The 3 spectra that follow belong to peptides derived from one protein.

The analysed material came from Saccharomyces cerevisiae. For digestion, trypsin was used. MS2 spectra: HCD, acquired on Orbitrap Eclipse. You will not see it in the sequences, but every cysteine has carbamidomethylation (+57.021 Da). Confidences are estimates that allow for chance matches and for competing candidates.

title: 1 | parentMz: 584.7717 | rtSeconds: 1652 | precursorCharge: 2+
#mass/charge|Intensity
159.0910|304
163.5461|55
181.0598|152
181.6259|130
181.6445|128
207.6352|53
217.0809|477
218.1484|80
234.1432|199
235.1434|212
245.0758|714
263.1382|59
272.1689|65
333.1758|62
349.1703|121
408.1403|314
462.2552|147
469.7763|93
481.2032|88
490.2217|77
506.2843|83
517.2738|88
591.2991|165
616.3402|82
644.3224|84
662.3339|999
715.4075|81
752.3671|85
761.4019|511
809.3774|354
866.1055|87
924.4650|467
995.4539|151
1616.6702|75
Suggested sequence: DEYVAELDSK
How sure: secure, 99%
Close rivals: none found
Assignments: 234.1432: y2, 349.1703: y3, 462.2552: y4, 591.2991: y5, 662.3339: y6, 761.4019: y7, 924.4650: y8, 245.0758: b2, 408.1403: b3, 644.3224: y6-H2O, 217.0809: a2, 235.1434: YV-CO internal, 263.1382: YV internal

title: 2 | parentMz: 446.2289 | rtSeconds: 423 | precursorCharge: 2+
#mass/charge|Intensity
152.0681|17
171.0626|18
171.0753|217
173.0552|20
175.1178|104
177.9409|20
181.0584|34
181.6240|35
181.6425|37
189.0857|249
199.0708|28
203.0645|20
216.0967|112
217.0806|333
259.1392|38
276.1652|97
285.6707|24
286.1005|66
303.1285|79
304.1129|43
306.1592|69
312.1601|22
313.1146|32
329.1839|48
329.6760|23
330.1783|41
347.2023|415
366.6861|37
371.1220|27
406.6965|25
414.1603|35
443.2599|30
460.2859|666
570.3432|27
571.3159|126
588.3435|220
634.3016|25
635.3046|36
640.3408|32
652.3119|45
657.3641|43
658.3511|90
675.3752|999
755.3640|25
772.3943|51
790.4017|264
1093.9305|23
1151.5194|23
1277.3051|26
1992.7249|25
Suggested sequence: TDSQLATR
How sure: secure, 99%
Close rivals: none found
Assignments: 175.1178: y1, 276.1652: y2, 347.2023: y3, 460.2859: y4, 588.3435: y5, 675.3752: y6, 790.4017: y7, 217.0806: b2, 304.1129: b3, 259.1392: y2-NH3, 330.1783: y3-NH3, 443.2599: y4-NH3, 571.3159: y5-NH3, 285.6707: y5-H2O^2, 657.3641: y6-H2O, 658.3511: y6-NH3, 329.1839: y6-H2O^2, 329.6760: y6-NH3^2, 772.3943: y7-H2O, 199.0708: b2-H2O, 286.1005: b3-H2O, 414.1603: b4-H2O, 189.0857: a2, 203.0645: DS internal, 216.0967: SQ internal

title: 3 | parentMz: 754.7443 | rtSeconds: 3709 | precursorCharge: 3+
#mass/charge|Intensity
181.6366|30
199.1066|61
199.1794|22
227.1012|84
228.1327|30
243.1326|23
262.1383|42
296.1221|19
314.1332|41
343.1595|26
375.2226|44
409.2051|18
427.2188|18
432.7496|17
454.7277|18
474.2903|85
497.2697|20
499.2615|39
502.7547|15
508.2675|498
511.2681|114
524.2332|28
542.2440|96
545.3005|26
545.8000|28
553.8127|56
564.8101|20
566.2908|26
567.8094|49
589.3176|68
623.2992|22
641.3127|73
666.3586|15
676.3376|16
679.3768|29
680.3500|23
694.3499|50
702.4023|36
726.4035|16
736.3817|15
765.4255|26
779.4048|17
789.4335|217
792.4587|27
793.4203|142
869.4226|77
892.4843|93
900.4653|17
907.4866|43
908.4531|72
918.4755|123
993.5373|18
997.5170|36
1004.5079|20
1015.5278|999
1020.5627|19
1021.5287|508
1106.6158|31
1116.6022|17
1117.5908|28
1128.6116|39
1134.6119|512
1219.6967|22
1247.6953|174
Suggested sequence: LNDITHVVELLPESIDVLDK
How sure: secure, 99%
Close rivals: none found
Assignments: 262.1383: y2, 375.2226: y3, 474.2903: y4, 589.3176: y5, 702.4023: y6, 789.4335: y7, 918.4755: y8, 1015.5278: y9, 508.2675: y9^2, 1128.6116: y10, 564.8101: y10^2, 228.1327: b2, 343.1595: b3, 694.3499: b6, 793.4203: b7, 892.4843: b8, 1021.5287: b9, 511.2681: b9^2, 1134.6119: b10, 567.8094: b10^2, 1247.6953: b11, 900.4653: y8-H2O, 997.5170: y9-H2O, 499.2615: y9-H2O^2, 726.4035: y13-H2O^2, 676.3376: b6-H2O, 1004.5079: b9-NH3, 502.7547: b9-NH3^2, 1116.6022: b10-H2O, 1117.5908: b10-NH3, 666.3586: a6, 765.4255: a7, 993.5373: a9, 1106.6158: a10, 1219.6967: a11, 199.1066: PE-CO internal, 227.1012: PE internal, 243.1326: EL internal, 296.1221: PES-H2O internal, 314.1332: PES internal, 427.2188: LPES internal, 542.2440: PESID internal, 641.3127: PESIDV internal

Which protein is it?
V-type proton ATPase subunit H (VMA13, P41807).

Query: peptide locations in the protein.
TDSQLATR (222-229), DEYVAELDSK (357-366), LNDITHVVELLPESIDVLDK (424-443).

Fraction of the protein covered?
Coverage 8% (38/478 residues).